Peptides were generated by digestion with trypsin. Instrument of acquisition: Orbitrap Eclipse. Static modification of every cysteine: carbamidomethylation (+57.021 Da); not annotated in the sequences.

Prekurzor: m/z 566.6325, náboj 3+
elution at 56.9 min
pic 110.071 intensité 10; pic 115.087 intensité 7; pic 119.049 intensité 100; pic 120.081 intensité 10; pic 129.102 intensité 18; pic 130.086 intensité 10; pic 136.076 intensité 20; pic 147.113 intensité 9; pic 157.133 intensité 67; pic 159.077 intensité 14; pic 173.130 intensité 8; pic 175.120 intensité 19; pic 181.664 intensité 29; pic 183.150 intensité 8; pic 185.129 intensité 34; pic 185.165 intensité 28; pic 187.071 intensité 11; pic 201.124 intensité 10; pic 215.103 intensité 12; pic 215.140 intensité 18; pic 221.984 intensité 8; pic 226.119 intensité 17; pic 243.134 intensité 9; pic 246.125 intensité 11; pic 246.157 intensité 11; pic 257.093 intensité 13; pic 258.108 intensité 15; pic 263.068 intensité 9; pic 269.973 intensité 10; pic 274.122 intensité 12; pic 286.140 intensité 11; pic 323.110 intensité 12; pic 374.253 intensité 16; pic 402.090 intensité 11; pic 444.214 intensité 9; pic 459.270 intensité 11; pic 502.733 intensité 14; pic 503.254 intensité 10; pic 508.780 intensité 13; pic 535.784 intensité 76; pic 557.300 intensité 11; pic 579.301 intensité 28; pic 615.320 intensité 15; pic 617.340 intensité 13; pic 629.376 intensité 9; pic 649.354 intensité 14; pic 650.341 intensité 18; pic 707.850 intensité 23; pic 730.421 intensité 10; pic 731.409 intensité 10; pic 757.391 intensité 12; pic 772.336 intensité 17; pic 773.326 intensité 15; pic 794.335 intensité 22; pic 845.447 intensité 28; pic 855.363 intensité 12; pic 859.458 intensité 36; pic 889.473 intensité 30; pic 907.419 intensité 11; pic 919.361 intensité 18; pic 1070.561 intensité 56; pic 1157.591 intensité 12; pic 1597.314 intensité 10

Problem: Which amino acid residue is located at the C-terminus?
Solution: Residue: lysine (K).

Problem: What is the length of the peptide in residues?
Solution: A total of 16 residues.

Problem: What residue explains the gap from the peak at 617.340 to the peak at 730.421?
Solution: The interval measures 113.081 and matches leucine or isoleucine (L/I), residue mass 113.084.

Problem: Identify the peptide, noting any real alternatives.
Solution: {"ALVDAASPQDIQDARK": "high"}

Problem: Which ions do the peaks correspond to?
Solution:
- y(1)-H2O, 129.102
- y(1)-NH3, 130.086
- y(1), 147.113
- a(2), 157.133
- b(2), 185.129
- int(DAA), 258.108
- int(VDA), 286.140
- y(3), 374.253
- y(9)²⁺, 535.784
- y(10)²⁺, 579.301
- y(5), 617.340
- y(12)²⁺, 650.341
- y(13)²⁺, 707.850
- y(6), 730.421
- y(14)²⁺, 757.391
- y(7), 845.447
- y(9), 1070.561
- y(10), 1157.591

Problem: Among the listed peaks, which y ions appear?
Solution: y1, y3, y5, y6, y7, y9, y10, y12, y13 and y14.

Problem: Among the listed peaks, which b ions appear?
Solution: b2.

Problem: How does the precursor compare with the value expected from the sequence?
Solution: We calculate m/z 566.6321, so the error is +0.7 ppm.

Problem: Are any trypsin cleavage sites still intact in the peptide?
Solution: Uncut after R15; total 1.